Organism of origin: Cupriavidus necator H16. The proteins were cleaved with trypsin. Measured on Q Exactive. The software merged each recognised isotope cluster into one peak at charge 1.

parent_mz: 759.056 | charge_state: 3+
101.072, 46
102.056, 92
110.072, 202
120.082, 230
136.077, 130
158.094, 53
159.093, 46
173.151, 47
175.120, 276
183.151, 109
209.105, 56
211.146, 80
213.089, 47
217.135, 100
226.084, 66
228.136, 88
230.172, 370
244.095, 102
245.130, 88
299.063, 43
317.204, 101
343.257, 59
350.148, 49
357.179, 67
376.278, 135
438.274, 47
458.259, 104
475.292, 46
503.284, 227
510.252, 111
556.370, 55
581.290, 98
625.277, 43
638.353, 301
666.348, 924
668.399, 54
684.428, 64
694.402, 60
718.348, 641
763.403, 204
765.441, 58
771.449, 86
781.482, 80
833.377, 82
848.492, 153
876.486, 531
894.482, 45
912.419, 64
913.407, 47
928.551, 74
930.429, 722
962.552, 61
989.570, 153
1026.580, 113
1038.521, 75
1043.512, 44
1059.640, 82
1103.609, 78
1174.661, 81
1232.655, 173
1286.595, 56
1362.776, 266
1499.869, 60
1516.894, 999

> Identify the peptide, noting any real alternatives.
[TMT6plex]-SWYPLLNEIPDHAGFMR, probability 99%

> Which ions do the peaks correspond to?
{"175.120": "y1", "510.252": "y4", "581.290": "y5", "718.348": "y6", "833.377": "y7", "930.429": "y8", "1043.512": "y9", "1286.595": "y11", "317.204": "b1", "503.284": "b2", "666.348": "b3", "763.403": "b4", "876.486": "b5", "989.570": "b6", "1103.609": "b7", "1232.655": "b8", "158.094": "y1-NH3", "912.419": "y8-H2O", "913.407": "y8-NH3", "475.292": "a2", "638.353": "a3", "848.492": "a5", "183.151": "PL-CO internal", "209.105": "HA internal", "211.146": "PL internal", "213.089": "PD internal", "226.084": "NE-H2O internal", "228.136": "LN internal", "244.095": "NE internal", "350.148": "PDH internal", "357.179": "LNE internal", "438.274": "PLLN internal", "625.277": "PDHAGF internal", "102.056": "imm(E)", "110.072": "imm(H)", "120.082": "imm(F)", "136.077": "imm(Y)", "159.093": "imm(W)", "230.172": "whole tag"}

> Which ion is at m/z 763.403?
Peak at m/z 763.403, assigned b4: the first 4 residues (SWYP), charge 1+.

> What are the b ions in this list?
b1, b2, b3, b4, b5, b6, b7 and b8.

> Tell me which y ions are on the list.
y1, y4, y5, y6, y7, y8, y9 and y11.

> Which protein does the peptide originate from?
OmpA family protein (E6A55_05010, A0AAE5ZCC5), residues 81 to 97; the same sequence is also encoded elsewhere (other genes: 1).